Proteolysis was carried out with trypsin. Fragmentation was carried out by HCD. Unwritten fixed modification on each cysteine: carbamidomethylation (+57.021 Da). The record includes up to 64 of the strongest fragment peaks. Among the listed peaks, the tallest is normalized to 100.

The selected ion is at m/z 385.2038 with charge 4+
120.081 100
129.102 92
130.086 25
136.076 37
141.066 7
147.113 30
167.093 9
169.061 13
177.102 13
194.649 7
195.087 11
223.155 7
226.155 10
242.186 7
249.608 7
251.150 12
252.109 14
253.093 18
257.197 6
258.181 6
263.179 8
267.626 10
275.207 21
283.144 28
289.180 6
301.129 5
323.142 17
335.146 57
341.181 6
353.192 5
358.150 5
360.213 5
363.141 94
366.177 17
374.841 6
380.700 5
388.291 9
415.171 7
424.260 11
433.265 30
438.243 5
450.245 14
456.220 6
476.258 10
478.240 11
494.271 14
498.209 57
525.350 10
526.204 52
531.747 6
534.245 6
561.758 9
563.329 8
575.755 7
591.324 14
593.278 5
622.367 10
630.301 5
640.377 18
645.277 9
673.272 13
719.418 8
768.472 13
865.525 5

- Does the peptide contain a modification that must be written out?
  Yes, the peptide has cyclisation to pyroglutamate on the N-terminus.

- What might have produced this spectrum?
    (-17.03)-QGGHYFPKDHLKK, 99%

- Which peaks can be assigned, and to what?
  120.081 = imm. F; 129.102 = y1-H2O; 130.086 = y1-NH3; 136.076 = imm. Y; 141.066 = a2; 147.113 = y1; 167.093 = int. GH-CO; 169.061 = b2; 194.649 = y3²⁺; 195.087 = int. GH; 223.155 = int. HL-CO; 226.155 = int. PK; 242.186 = int. LK; 251.150 = int. HL; 252.109 = int. GGH; 253.093 = int. DH; 257.197 = y2-H2O; 258.181 = y2-NH3; 263.179 = y4²⁺; 275.207 = y2; 289.180 = y7³⁺; 301.129 = int. HY; 335.146 = a4; 341.181 = int. PKD; 358.150 = int. GHY; 363.141 = b4; 366.177 = int. DHL; 380.700 = precursor-H2O⁴⁺; 388.291 = y3; 415.171 = int. GGHY; 424.260 = y7-H2O²⁺; 433.265 = y7²⁺; 438.243 = y10³⁺; 476.258 = y12³⁺; 478.240 = int. PKDH; 494.271 = int. KDHL; 498.209 = a5; 525.350 = y4; 526.204 = b5; 575.755 = b10²⁺; 591.324 = int. PKDHL; 622.367 = y5-H2O; 640.377 = y5; 645.277 = a6; 673.272 = b6; 719.418 = int. PKDHLK; 768.472 = y6; 865.525 = y7

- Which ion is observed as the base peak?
  You are looking at imm. F at m/z 120.081, which corresponds to the immonium ion of phenylalanine.

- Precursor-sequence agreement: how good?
  Calculation gives m/z 385.2032, hence an error of +1.5 ppm.

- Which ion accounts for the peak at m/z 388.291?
  The ion observed at m/z 388.291 is y3. It represents the last 3 residues (LKK), charge 1+.